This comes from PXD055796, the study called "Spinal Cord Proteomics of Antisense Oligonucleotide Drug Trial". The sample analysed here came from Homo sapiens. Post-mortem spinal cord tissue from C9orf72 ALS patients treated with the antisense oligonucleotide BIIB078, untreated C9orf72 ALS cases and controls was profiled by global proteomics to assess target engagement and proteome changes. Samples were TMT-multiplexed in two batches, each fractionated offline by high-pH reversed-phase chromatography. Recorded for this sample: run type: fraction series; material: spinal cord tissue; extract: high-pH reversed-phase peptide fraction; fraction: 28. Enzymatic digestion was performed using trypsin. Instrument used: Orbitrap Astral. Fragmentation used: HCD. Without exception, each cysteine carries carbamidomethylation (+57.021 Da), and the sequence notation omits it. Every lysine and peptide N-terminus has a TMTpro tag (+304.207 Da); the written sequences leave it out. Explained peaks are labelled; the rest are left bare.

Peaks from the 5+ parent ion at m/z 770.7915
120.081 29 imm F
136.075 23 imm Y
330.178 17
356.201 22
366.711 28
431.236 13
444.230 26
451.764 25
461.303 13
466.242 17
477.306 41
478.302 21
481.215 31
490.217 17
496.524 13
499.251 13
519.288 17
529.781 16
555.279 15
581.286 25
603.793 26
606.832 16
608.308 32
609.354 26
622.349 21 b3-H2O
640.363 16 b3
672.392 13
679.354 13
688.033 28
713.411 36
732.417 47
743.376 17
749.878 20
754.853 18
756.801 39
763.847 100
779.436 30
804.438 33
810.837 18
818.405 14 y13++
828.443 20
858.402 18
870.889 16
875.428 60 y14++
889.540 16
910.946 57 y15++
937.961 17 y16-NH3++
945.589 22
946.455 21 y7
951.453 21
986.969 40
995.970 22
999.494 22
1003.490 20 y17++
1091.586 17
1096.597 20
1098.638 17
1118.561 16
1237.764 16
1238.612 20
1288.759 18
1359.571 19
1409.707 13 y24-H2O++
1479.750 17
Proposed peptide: ATYATSDFTLLELNNAANPAFNLFWAGWDRR (confidence 0.60)
Measured neutral mass: 3848.921 Da